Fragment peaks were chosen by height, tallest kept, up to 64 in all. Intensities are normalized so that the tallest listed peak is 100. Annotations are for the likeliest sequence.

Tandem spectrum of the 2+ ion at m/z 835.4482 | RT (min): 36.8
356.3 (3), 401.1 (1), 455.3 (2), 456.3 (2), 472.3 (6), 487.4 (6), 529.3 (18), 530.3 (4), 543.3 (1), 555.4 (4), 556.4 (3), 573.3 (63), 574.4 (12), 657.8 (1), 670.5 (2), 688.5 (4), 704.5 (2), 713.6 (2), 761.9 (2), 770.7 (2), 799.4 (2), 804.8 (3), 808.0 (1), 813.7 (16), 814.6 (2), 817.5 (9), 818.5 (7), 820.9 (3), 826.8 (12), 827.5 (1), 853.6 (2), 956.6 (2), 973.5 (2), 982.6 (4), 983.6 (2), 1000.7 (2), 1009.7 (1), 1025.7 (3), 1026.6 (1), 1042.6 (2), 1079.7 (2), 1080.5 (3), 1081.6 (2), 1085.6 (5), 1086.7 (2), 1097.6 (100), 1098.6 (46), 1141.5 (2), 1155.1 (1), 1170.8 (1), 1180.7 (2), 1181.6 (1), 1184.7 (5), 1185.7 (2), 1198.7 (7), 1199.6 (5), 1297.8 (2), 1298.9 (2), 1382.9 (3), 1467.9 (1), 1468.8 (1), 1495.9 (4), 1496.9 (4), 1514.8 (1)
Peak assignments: 1097.6 b9, 573.3 y5, 1098.6 b9 isotope, 826.8 prec-H2O²⁺, 574.4 y5 isotope, 817.5 y7, 1198.7 b10, 472.3 y4, 487.4 y8²⁺, 1199.6 b10 isotope, 1184.7 y10-NH3, 1085.6 y9-NH3, 688.5 y6, 555.4 y5-H2O, 982.6 b8, 1496.9 b13 isotope, 1495.9 b13, 1080.5 b9-NH3, 356.3 b3, 1382.9 b12, 956.6 y8-NH3, 973.5 y8, 1081.6 b9-NH3 isotope, 799.4 y7-H2O, 983.6 b8 isotope, 1086.7 y9-NH3 isotope, 853.6 b7, 1185.7 y10-NH3 isotope
Proposed sequence: LNQIVEREDTPSIR, 0.99
PTMs: none | Mass error: +1.4 ppm | Explained intensity: 76% | Cleavages seen: 8 of 13 | Measured neutral mass: 1668.882 Da | Order not shown by the fragments: L1-Q3, I4-E6, P11-S12

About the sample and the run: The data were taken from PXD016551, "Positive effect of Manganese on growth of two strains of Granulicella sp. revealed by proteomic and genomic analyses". The sample is from Granulicella sp. Sample details: strain: 5B5; genome: CP046444; material: cells (cytosolic protein extract); time: day 4 of growth; medium: PSYL5 medium. The proteins had been digested by trypsin. Instrument: LTQ Orbitrap Velos, CID. Fragment m/z values are accurate only to about 0.5.